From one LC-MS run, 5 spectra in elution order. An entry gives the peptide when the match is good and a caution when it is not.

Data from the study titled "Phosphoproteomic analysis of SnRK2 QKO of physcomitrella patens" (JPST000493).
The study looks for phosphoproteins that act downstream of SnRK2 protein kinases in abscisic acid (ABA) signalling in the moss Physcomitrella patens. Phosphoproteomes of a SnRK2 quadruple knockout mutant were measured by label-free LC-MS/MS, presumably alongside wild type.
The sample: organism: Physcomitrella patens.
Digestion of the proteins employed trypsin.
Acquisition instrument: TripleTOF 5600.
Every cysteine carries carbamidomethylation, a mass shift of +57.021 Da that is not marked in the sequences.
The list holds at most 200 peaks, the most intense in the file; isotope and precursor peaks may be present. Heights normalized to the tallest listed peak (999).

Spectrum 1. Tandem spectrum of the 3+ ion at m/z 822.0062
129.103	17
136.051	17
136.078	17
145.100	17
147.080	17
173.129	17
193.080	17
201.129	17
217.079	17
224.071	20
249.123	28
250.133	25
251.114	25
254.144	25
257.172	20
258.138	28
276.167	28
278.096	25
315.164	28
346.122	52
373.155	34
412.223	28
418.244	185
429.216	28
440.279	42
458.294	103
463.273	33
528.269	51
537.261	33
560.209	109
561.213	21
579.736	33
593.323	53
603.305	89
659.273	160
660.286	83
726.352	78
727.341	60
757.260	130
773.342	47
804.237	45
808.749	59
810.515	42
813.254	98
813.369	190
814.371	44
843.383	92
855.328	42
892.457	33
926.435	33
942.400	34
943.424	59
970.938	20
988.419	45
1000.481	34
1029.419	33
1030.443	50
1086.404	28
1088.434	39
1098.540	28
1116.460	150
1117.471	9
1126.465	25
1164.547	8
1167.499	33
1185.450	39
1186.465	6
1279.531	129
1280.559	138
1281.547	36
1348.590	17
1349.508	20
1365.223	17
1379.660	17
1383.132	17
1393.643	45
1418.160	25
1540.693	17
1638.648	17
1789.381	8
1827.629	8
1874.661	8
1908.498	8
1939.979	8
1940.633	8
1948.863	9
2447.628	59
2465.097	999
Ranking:
1. S[Phospho]QSM[Oxidation]GAVSNQVYSSESST[Phospho]PTLK, probability 0.35
2. SQS[Phospho]M[Oxidation]GAVSNQVYSSESST[Phospho]PTLK, probability 0.20
3. S[Phospho]QSM[Oxidation]GAVSNQVYSSESS[Phospho]TPTLK, probability 0.15
4. S[Phospho]QSM[Oxidation]GAVSNQVYSSES[Phospho]STPTLK, probability 0.10
5. none of these, probability 0.20
The doubt is over which residue is modified.
Assigned peaks (best match):
458.294	y4
726.352	y6
813.369	y7
942.400	y8
1116.460	y10
1279.531	y11
757.260	b7
1086.404	b10
1185.450	b11
129.103	y1-18
440.279	y4-18
560.209	b6-98
659.273	b7-98
988.419	b10-98
315.164	internal GAVS
136.078	imm(Y)
561.213	b6-98 isotope
814.371	y7 isotope
1117.471	y10 isotope

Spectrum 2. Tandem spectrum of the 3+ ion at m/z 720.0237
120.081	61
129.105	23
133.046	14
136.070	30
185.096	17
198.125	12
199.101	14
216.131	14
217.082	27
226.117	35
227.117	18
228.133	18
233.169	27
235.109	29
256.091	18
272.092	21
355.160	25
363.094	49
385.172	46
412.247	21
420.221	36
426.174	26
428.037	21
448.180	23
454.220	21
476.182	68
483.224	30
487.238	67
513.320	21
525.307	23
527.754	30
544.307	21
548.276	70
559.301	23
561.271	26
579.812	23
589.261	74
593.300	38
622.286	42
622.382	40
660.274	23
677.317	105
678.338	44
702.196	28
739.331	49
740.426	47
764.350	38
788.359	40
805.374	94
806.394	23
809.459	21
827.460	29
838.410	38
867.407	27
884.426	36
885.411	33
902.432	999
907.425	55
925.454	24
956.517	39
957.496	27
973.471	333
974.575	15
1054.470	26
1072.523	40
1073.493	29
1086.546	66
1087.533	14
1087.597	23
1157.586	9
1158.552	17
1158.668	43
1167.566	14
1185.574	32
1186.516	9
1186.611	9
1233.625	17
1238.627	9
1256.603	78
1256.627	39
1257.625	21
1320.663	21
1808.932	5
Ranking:
1. SKT[Phospho]LTQVSFIAPQEQTGSR, probability 0.40
2. S[Phospho]KTLTQVSFIAPQEQTGSR, probability 0.35
3. SKTLT[Phospho]QVSFIAPQEQTGSR, probability 0.20
The doubt is over which residue is modified.
Assigned peaks (best match):
420.221	y4
548.276	y5
677.317	y6
805.374	y7
902.432	y8
973.471	y9
487.238	y9^2
1086.546	y10
1233.625	y11
1320.663	y12
216.131	b2
739.331	b6
838.410	b7
925.454	b8
1072.523	b9
1185.574	b10
593.300	b10^2
1256.627	b11
788.359	y7-17
884.426	y8-18
885.411	y8-17
198.125	b2-18
740.426	b7-98
827.460	b8-98
907.425	b8-18
454.220	b8-18^2
527.754	b9-18^2
1087.597	b10-98
1167.566	b10-18
544.307	b10-98^2
1158.668	b11-98
1238.627	b11-18
226.117	internal PQ
228.133	internal QV
235.109	internal SF
355.160	internal PQE
120.081	imm(F)
1257.625	b11 isotope

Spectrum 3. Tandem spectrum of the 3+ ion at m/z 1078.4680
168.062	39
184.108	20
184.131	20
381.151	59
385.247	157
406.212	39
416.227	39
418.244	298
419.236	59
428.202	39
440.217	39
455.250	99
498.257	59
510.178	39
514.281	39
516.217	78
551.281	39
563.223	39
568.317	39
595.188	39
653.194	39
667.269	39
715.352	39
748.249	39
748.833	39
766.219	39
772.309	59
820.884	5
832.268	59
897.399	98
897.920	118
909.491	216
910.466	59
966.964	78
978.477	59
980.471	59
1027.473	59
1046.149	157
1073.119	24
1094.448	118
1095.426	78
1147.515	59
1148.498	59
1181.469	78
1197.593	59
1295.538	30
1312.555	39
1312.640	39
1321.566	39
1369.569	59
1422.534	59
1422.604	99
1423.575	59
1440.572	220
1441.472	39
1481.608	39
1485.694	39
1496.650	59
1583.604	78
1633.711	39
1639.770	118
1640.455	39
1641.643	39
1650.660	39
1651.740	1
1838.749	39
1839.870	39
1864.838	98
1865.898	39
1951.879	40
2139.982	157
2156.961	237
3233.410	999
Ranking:
1. SM[Oxidation]GSTDEEAGLSTSAPLSTTM[Oxidation]AS[Phospho]PPSGGEPLR, probability 0.90
PTMs: oxidation on M2, oxidation on M21 and phosphorylation on S23
Calculated monoisotopic mass: 3232.3789 Da
Error: +1.0 ppm
Assigned peaks:
909.491	y9
455.250	y9^2
1147.515	y11
1496.650	y14
748.833	y14^2
897.399	y17^2
1864.838	y18
1951.879	y19
2139.982	y21
1094.448	b11
1181.469	b12
1369.569	b14
1440.572	b15
1485.694	y15-98
1422.604	b15-18
3233.410	parent

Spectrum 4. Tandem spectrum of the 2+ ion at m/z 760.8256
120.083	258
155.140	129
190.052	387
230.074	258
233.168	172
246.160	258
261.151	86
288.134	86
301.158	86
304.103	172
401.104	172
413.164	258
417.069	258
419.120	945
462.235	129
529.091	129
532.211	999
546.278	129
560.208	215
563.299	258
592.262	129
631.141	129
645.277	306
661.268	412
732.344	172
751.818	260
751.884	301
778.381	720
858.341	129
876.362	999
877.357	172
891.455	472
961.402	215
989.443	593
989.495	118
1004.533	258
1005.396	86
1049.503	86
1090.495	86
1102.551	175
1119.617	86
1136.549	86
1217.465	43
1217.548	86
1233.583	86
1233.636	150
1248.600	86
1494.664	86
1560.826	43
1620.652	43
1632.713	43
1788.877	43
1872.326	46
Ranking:
1. [Acetyl]-M[Oxidation]NDLLSQTFS[Phospho]AR, probability 0.90
2. [Acetyl]-M[Oxidation]NDLLSQT[Phospho]FSAR, probability 0.10
The doubt is over which residue is modified.
PTMs: acetylation on the N-terminus, oxidation on M1 and phosphorylation on S10
Calculated monoisotopic mass: 1519.6378 Da
Error: -0.8 ppm
Assigned peaks (best match):
246.160	y2
661.268	y5
876.362	y7
989.443	y8
1102.551	y9
1217.548	y10
190.052	b1
419.120	b3
532.211	b4
645.277	b5
563.299	y5-98
778.381	y7-98
858.341	y7-18
891.455	y8-98
1004.533	y9-98
1233.636	y11-98
401.104	b3-18
1090.495	b9-18
751.818	parent-18^2
120.083	imm(F)

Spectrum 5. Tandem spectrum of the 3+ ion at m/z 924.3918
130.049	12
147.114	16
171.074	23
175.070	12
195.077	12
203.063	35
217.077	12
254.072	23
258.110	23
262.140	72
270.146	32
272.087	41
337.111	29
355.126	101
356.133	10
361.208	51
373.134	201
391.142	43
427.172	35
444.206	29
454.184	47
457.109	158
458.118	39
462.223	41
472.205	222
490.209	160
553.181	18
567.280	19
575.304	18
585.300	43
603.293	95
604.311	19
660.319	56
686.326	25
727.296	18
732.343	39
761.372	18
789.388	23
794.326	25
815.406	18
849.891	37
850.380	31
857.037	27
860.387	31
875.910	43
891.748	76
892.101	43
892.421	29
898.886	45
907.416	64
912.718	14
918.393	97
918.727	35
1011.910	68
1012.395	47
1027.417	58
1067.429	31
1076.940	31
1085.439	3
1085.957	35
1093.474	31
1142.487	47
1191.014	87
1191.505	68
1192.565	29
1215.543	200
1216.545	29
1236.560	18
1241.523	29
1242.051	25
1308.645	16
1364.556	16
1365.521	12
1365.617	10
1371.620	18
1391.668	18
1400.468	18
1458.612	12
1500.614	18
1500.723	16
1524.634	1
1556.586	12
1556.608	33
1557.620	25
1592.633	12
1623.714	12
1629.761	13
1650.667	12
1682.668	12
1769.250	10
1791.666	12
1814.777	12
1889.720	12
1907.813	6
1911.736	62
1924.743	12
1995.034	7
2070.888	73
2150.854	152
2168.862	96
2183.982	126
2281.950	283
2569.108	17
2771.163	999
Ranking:
1. DSSTVIEQDS[Phospho]EERPAEEEGNQVDK, probability 0.99
PTMs: phosphorylation on S10
Calculated monoisotopic mass: 2770.1454 Da
Error: +2.9 ppm
Assigned peaks:
147.114	y1
262.140	y2
361.208	y3
660.319	y6
789.388	y7
1215.543	y11
1371.620	y12
686.326	y12^2
1629.761	y14
898.886	y15^2
1911.736	y16
2281.950	y19
1191.014	y20^2
1241.523	y21^2
2569.108	y22
857.037	y22^3
203.063	b2
391.142	b4
490.209	b5
603.293	b6
732.343	b7
860.387	b8
1556.608	b13
2168.862	b19
585.300	y5-18
849.891	y15-98^2
1011.910	y17-17^2
2183.982	y19-98
1192.565	y21-98^2
272.087	b3-18
373.134	b4-18
472.205	b5-18
1458.612	b13-98
2070.888	b19-98
2150.854	b19-18
175.070	a2
575.304	a6
891.748	parent-98^3
918.393	parent-18^3
2771.163	parent
258.110	internal EQ
918.727	parent-18^3 isotope
1216.545	y11 isotope
1557.620	b13 isotope